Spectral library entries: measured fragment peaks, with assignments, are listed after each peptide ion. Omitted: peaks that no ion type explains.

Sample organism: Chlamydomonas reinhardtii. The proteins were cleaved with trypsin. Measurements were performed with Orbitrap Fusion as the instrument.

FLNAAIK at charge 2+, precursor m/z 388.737
120.081|100 [imm. F]
129.102|19 [y1-18]
130.086|15 [y1-17]
147.113|22 [y1]
233.165|49 [a2]
242.186|4 [y2-18]
257.124|28 [internal NAA]
260.196|30 [y2]
261.159|4 [b2]
299.171|7 [internal LNA]
331.234|8 [y3]
370.208|12 [internal LNAA]
375.202|2 [b3]
402.270|13 [y4]
499.287|7 [y5-17]
516.314|50 [y5]
629.397|27 [y6]
Match confidence: near certain, 99%

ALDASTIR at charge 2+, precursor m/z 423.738
60.045|3 [imm. S]
86.097|77 [imm. L/I]
157.133|100 [a2]
175.118|10 [y1]
185.128|30 [b2]
229.118|4 [internal LD]
300.156|8 [b3]
389.250|4 [y3]
476.281|16 [y4]
547.320|31 [y5]
644.336|3 [y6-18]
662.345|69 [y6]
Match confidence: near certain, 99%

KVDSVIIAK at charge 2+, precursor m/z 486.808
129.102|100 [y1-18]
130.086|18 [y1-17]
147.113|36 [y1]
200.139|7 [y2-18]
201.123|9 [y2-17]
211.144|7 [b2-17]
218.150|40 [y2]
228.170|10 [b2]
284.124|19 [internal VDS-18]
302.134|18 [internal VDS]
331.234|25 [y3]
343.197|6 [b3]
415.219|33 [internal DSVI]
444.318|11 [y4]
478.294|71 [precursor-17^2]
501.304|6 [a5]
511.293|5 [b5-18]
512.271|6 [b5-17]
529.298|12 [b5]
624.373|7 [b6-18]
625.356|6 [b6-17]
630.418|11 [y6]
642.381|35 [b6]
727.471|6 [a7]
745.446|73 [y7]
755.466|15 [b7]
826.506|11 [b8]
844.514|52 [y8]
Match confidence: near certain, 99%